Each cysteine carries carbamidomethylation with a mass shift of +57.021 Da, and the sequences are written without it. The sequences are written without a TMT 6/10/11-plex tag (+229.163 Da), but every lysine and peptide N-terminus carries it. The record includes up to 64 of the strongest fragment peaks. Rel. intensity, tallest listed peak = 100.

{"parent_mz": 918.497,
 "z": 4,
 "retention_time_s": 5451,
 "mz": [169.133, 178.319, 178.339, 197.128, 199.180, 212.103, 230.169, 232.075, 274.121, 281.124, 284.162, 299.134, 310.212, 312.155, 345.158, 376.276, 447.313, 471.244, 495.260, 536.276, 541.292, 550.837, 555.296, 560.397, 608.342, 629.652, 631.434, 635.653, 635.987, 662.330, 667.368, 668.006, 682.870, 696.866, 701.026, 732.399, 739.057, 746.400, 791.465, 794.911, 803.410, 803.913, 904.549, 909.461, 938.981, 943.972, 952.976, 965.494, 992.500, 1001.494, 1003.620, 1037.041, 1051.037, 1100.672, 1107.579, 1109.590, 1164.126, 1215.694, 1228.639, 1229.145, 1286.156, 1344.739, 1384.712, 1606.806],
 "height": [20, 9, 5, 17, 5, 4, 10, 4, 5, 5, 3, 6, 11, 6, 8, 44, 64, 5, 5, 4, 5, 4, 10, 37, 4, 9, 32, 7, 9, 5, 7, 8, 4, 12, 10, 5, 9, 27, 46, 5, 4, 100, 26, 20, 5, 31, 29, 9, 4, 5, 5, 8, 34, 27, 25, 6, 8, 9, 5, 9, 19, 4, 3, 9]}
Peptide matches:
* ALGSHREEPWVDPNSPVLLEDPVLCALAK: near certain, 99%
PTMs: only the fixed ones
Elemental formula: C159[13C]8H266N40[15N]2O48S
Explained intensity: 90%
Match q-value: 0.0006
Observed mass: 3669.959 Da
Termini: one end was not made by the enzyme
Residues the ladder does not order: A1-E8, P9-W10, P13-N14
Peak assignments: int PV-CO 169.133, int PV 197.128, int PN 212.103, tag ion 230.169, int CA 232.075, int LC 274.121, int PNS-H2O 281.124, int SPV 284.162, int PNS 299.134, int PVL 310.212, int VDP 312.155, int LCA 345.158, y1 376.276, y2 447.313, int LLED 471.244, b12^3 536.276, y8^2 550.837, b8^2 555.296, y3 560.397, int PNSPVL 608.342, y4 631.434, b15^3 635.653, b15^3 M+1 635.987, int PVLLED 667.368, b16^3 668.006, b10^2 696.866, b17^3 701.026, b11^2 746.400, y5 791.465, b12-H2O^2 794.911, b12^2 803.913, y6 904.549, b14^2 909.461, b15-H2O^2 943.972, b15^2 952.976, b16-H2O^2 992.500, b16^2 1001.494, y7 1003.620, b17^2 1051.037, y8 1100.672, b18^2 1107.579, b8 1109.590, b19^2 1164.126, y9 1215.694, b20^2 1228.639, b20^2 M+1 1229.145, b21^2 1286.156, y10 1344.739, b12 1606.806

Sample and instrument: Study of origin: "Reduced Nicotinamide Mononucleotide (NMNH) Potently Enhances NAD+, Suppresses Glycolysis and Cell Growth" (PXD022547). The sample derives from Homo sapiens. Conditions of this sample: material: cultured cells. Protein cleavage by trypsin. Spectra were acquired by HCD fragmentation; the instrument was Orbitrap Fusion Lumos.